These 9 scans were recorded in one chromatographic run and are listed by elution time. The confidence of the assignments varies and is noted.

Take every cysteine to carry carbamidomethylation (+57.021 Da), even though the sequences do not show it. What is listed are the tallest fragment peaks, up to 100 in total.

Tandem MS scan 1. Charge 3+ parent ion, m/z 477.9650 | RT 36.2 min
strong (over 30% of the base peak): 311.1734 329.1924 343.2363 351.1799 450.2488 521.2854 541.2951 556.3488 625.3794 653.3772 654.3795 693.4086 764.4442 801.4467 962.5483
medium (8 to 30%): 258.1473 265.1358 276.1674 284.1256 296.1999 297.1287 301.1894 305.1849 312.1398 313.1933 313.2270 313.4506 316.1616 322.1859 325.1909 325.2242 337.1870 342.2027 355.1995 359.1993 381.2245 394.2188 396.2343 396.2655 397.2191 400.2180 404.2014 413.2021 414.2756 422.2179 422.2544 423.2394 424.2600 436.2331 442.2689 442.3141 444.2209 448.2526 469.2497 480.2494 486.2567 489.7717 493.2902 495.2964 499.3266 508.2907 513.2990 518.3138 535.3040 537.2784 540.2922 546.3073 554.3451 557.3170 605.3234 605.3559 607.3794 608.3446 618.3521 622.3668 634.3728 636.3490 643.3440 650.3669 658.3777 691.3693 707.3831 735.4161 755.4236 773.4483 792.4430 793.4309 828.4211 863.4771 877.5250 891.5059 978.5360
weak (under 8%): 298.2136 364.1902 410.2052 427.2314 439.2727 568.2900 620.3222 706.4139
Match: LLAGVTIAHGGVVPK
Assignment confidence: fairly confident
Matched intensity: 14% | Taxon: Hordeum vulgare | Precursor neutral mass: 1430.873 Da
Peak labels:
b(3)	298.2136
y(3)-H2O	325.2242
y(3)	343.2363
y(9)^2	439.2727
y(5)	499.3266
y(6)	556.3488
y(7)	693.4086
y(8)	764.4442
y(9)	877.5250

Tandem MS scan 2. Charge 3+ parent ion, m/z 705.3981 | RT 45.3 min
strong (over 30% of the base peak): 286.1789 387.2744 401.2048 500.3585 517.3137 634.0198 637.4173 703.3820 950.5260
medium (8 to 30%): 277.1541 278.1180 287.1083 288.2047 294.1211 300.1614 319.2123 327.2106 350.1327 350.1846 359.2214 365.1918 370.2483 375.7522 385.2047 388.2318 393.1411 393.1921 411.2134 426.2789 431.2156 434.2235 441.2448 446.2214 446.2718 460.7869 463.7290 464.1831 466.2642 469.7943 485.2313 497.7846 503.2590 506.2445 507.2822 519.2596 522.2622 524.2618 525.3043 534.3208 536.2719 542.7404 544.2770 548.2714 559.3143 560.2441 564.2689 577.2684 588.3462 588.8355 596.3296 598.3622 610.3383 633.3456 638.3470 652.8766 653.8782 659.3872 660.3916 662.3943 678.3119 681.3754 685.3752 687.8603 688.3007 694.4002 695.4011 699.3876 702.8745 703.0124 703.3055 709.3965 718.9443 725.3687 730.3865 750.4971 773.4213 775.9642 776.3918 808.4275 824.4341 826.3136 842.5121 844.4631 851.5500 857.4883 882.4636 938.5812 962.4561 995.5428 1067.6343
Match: TLADYNIQKESTLHLVLR
Assignment confidence: confident
Matched intensity: 50% | Precursor neutral mass: 2113.172 Da
Peak labels:
b(3)	286.1789
y(2)	288.2047
y(5)^2	319.2123
y(3)-NH3	370.2483
y(6)^2	375.7522
y(3)	387.2744
int(DYN)	393.1411
b(4)	401.2048
y(7)^2	426.2789
int(ESTL)	431.2156
y(8)-H2O^2	460.7869
int(ADYN)	464.1831
y(8)^2	469.7943
y(4)	500.3585
int(YNIQ)	519.2596
y(9)^2	534.3208
a(5)	536.2719
b(5)	564.2689
y(10)^2	598.3622
y(15)^3	610.3383
y(16)^3	634.0198
y(5)	637.4173
y(11)-NH3^2	653.8782
y(11)^2	662.3943
b(6)	678.3119
precursor-H2O^3	699.3876
y(6)	750.4971
y(13)^2	775.9642
y(7)	851.5500
y(14)^2	857.4883
y(8)	938.5812
y(16)^2	950.5260
y(9)	1067.6343

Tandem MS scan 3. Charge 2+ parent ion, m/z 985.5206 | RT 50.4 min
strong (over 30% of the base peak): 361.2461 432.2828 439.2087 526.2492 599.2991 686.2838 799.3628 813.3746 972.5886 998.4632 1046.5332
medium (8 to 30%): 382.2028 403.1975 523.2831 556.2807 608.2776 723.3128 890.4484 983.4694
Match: SMIGHCLGAAGGLEAIATIK
Assignment confidence: fairly confident
Matched intensity: 53% | Taxon: Hordeum vulgare | Precursor neutral mass: 1969.027 Da
Peak labels:
y(3)	361.2461
y(4)	432.2828
b(5)	526.2492
b(6)	686.2838
b(7)	799.3628
y(10)	972.5886
b(10)	998.4632

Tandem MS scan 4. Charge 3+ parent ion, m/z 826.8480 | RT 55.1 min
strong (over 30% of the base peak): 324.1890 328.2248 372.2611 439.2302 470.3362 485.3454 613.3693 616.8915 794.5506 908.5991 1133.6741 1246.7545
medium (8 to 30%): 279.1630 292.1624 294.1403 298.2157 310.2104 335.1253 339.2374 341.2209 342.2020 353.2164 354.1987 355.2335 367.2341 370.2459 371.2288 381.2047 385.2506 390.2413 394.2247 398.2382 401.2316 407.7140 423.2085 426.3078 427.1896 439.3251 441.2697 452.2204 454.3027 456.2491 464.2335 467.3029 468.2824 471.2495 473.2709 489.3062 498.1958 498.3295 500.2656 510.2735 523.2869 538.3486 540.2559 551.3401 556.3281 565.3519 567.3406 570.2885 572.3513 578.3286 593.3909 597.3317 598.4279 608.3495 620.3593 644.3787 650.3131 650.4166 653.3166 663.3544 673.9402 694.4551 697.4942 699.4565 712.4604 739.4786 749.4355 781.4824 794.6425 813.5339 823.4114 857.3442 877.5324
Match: LLTGITIAHGGVIPNINPVLLPKK
Assignment confidence: confident
Matched intensity: 46% | Taxon: Hordeum vulgare | Precursor neutral mass: 2477.522 Da
Peak labels:
b(3)-H2O	310.2104
b(3)	328.2248
int(LPK)	339.2374
y(3)-NH3	355.2335
b(4)-H2O	367.2341
y(3)	372.2611
b(4)	385.2506
int(PNIN)	439.2302
a(5)	470.3362
y(4)	485.3454
b(5)	498.3295
b(12)^2	567.3406
y(5)	598.4279
y(11)^2	616.8915
b(7)-H2O	694.4551
y(6)	697.4942
b(7)	712.4604
y(7)	794.5506
y(8)	908.5991
b(12)	1133.6741
b(13)	1246.7545

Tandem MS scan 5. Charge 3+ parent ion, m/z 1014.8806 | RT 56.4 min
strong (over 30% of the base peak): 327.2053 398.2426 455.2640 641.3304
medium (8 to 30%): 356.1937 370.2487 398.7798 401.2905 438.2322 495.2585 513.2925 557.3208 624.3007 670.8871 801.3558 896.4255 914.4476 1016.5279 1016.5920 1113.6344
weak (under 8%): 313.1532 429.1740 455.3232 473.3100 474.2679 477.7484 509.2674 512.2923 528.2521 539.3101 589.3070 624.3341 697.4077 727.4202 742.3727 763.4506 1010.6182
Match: IVNAGGECLTFDQLALRAPTGENTILLR
Assignment confidence: fairly confident
Matched intensity: 67% | Precursor neutral mass: 3041.620 Da
Peak labels:
b(3)	327.2053
a(4)	370.2487
b(4)	398.2426
y(3)	401.2905
b(5)	455.2640
b(6)-NH3	495.2585
y(10)^2	557.3208
b(7)-NH3	624.3007
b(7)	641.3304
y(12)^2	670.8871
b(8)	801.3558
b(9)	914.4476
y(10)	1113.6344

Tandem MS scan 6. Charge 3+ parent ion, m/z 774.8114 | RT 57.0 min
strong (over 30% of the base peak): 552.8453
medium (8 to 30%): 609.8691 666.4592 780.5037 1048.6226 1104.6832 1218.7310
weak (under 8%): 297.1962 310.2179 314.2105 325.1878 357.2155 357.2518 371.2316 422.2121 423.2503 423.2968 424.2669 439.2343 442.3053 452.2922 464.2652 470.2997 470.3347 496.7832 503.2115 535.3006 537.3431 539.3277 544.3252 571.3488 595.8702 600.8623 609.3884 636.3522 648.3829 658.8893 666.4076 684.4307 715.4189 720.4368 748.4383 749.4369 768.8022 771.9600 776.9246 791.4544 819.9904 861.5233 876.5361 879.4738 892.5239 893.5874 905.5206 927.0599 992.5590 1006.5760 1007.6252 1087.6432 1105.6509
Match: LLSGVTIAHGGVIPNINPVLLPK
Assignment confidence: confident
Matched intensity: 84% | Taxon: Hordeum vulgare | Precursor neutral mass: 2321.412 Da
Peak labels:
b(3)	314.2105
int(IPN)	325.1878
int(LSGV)	357.2155
y(3)	357.2518
b(4)	371.2316
int(PVLL)	423.2968
int(PNIN)	439.2343
a(5)	442.3053
b(5)-H2O	452.2922
b(5)	470.2997
y(4)	470.3347
b(12)-H2O^2	544.3252
y(10)^2	552.8453
b(6)	571.3488
b(13)-H2O^2	600.8623
y(11)^2	609.3884
b(13)^2	609.8691
y(6)	666.4592
b(7)	684.4307
b(15)^2	715.4189
precursor-H2O^3	768.8022
b(16)^2	771.9600
y(7)	780.5037
y(16)^2	819.9904
y(17)^2	876.5361
b(9)	892.5239
y(8)	893.5874
y(18)^2	927.0599
b(11)	1006.5760
y(9)	1007.6252
y(21)^2	1048.6226
b(12)-H2O	1087.6432
y(10)	1104.6832
b(12)	1105.6509
b(13)	1218.7310

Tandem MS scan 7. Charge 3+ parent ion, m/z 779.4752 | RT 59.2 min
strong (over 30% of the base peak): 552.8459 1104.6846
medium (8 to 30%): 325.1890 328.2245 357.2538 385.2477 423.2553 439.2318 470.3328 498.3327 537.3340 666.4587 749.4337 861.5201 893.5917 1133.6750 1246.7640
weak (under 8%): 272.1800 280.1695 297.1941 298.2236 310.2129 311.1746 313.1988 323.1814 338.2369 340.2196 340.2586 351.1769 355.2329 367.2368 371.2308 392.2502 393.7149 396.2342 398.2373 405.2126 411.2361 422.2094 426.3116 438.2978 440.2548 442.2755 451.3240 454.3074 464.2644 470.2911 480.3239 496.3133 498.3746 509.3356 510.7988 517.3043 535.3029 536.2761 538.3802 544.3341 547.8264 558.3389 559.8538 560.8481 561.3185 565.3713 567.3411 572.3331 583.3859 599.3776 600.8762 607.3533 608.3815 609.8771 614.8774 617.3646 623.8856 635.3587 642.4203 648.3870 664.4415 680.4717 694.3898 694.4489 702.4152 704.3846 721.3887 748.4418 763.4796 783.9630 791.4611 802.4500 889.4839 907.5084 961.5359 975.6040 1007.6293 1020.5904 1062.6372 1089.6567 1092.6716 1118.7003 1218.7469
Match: LLTGVTIAHGGVLPNINPVLLPK
Assignment confidence: tentative
Competing matches: LLTGVTIAHGGLVPNINPVLLPK (doubtful)
The order of two neighbouring residues is in doubt.
Precursor neutral mass: 2335.404 Da
Peak labels (first sequence):
b(3)-H2O	310.2129
int(NPV)	311.1746
int(LPN)	325.1890
b(3)	328.2245
int(HGGV)	351.1769
y(3)	357.2538
b(4)-H2O	367.2368
int(LTGV)	371.2308
b(4)	385.2477
int(PNIN)	439.2318
y(4)	470.3328
b(11)^2	510.7988
y(10)-NH3^2	544.3341
y(10)^2	552.8459
y(11)-NH3^2	600.8762
int(PNINPV)	635.3587
y(6)	666.4587
y(7)-NH3	763.4796
y(8)	893.5917
y(9)	1007.6293
b(11)	1020.5904
y(10)	1104.6846

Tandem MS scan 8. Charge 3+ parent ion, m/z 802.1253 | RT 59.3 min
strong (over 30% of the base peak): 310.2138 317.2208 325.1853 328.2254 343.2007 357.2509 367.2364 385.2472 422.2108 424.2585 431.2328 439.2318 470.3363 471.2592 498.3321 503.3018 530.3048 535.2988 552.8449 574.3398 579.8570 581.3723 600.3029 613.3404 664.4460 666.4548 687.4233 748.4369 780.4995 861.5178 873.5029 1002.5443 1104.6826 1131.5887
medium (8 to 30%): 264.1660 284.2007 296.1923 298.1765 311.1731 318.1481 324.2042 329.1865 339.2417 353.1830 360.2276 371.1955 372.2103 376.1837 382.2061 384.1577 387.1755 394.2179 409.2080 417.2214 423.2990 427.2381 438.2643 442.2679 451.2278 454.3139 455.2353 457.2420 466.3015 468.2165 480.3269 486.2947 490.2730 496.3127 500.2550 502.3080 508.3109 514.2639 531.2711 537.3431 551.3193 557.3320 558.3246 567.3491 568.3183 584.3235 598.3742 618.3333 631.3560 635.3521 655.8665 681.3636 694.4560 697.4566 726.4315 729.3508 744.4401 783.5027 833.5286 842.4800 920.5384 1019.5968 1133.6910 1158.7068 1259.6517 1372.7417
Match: LLGM[Oxidation]VTIASGGVMPNIHNLLLPK
Assignment confidence: fairly confident
Matched intensity: 16% | Taxon: Hordeum vulgare | Precursor neutral mass: 2403.354 Da
Peak labels:
b(3)	284.2007
y(3)-H2O	339.2417
y(3)	357.2509
b(4)-CH4SO	367.2364
b(4)	431.2328
y(4)	470.3363
a(5)	502.3080
b(5)	530.3048
y(10)^2	579.8570
b(6)-H2O	613.3404
b(6)	631.3560
y(6)	697.4566
b(7)-H2O	726.4315
b(7)	744.4401
y(10)	1158.7068

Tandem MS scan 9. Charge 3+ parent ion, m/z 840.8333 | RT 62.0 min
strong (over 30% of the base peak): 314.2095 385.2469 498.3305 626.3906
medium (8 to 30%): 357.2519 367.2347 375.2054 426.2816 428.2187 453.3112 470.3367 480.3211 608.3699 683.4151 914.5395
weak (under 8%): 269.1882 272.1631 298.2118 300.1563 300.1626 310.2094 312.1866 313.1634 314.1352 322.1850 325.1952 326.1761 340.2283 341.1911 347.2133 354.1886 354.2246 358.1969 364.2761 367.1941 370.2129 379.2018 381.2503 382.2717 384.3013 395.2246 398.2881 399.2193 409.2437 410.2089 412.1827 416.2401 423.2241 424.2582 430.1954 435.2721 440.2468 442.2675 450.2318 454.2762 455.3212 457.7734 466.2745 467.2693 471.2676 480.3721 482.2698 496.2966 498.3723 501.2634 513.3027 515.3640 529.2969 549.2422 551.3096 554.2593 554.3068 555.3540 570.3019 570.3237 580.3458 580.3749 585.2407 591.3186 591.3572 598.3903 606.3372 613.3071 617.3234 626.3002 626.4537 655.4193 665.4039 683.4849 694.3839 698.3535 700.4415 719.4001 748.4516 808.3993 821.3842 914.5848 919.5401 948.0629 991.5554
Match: SLLALQGPLAAPTLQLLTKEDLSK
Assignment confidence: fairly confident
Matched intensity: 52% | Taxon: Hordeum vulgare | Precursor neutral mass: 2519.478 Da
Peak labels:
int(LLA)	298.2118
b(3)	314.2095
a(4)	357.2519
b(4)-H2O	367.2347
int(ALQG)	370.2129
b(4)	385.2469
y(8)^2	467.2693
a(5)	470.3367
b(5)-H2O	480.3211
b(5)	498.3305
b(6)	626.3906
a(7)	655.4193
b(7)-H2O	665.4039
b(7)	683.4151
y(6)	719.4001
y(17)^2	919.5401

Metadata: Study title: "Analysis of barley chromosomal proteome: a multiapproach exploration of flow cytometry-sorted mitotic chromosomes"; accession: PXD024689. The sample was sourced from Hordeum vulgare. Experimental condition: strain: Morex. Proteolysis: trypsin. Instrument: maXis.